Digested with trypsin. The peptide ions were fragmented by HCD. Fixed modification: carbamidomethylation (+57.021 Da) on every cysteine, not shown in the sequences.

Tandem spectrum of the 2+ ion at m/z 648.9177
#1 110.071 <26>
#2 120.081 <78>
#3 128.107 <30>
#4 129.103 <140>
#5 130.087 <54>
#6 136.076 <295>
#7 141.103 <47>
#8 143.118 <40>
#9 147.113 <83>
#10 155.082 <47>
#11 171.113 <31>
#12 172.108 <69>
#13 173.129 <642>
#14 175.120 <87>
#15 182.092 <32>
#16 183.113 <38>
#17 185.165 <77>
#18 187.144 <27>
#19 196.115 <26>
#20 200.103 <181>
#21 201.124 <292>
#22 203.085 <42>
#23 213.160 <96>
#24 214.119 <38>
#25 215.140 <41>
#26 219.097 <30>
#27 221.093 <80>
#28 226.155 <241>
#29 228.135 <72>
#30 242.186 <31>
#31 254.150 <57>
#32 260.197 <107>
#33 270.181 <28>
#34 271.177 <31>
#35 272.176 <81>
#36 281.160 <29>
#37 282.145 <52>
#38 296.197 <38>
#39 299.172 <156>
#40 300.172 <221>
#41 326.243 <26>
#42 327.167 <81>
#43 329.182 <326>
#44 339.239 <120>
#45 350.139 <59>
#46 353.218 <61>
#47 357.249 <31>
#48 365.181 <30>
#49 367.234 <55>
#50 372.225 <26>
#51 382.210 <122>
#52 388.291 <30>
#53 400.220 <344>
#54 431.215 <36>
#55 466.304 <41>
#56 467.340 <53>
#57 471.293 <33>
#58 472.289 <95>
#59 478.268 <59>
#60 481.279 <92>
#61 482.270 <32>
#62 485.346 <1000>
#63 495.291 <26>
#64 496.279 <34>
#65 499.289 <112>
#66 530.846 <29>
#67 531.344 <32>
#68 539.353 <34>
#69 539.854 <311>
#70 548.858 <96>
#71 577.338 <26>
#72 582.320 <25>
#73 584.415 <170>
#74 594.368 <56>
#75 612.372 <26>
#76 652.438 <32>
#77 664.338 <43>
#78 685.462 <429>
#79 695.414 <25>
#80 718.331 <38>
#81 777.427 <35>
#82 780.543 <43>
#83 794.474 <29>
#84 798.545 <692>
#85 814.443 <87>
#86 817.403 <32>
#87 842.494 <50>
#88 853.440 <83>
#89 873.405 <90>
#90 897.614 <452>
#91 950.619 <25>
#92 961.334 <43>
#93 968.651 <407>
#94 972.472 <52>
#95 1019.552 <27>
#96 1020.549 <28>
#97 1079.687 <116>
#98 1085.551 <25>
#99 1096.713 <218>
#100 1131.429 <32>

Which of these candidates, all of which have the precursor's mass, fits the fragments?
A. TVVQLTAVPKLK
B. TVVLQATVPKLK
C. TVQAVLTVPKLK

Answer: C (TVQAVLTVPKLK). Matched ions (b and y): 8 for A, 10 for B and 16 for C.

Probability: 99%
Assigned peaks:
- 129.103: y1-H2O
- 130.087: y1-NH3
- 143.118: internal AV-CO
- 147.113: y1
- 171.113: internal AV
- 172.108: internal QA-CO
- 173.129: a2
- 183.113: b2-H2O
- 185.165: internal VL-CO
- 187.144: internal LT-CO
- 200.103: internal QA
- 201.124: b2
- 213.160: internal VL
- 215.140: internal LT
- 226.155: internal PK
- 228.135: internal VQ
- 242.186: y2-H2O
- 260.197: y2
- 299.172: internal VQA
- 329.182: b3
- 339.239: internal PKL
- 372.225: a4
- 382.210: b4-H2O
- 388.291: y3
- 400.220: b4
- 471.293: a5
- 481.279: b5-H2O
- 485.346: y4
- 499.289: b5
- 539.854: y10-H2O^2+
- 548.858: y10^2+
- 584.415: y5
- 612.372: b6
- 685.462: y6
- 695.414: b7-H2O
- 780.543: y7-H2O
- 794.474: b8-H2O
- 798.545: y7
- 897.614: y8
- 968.651: y9
- 1079.687: y10-NH3
- 1096.713: y10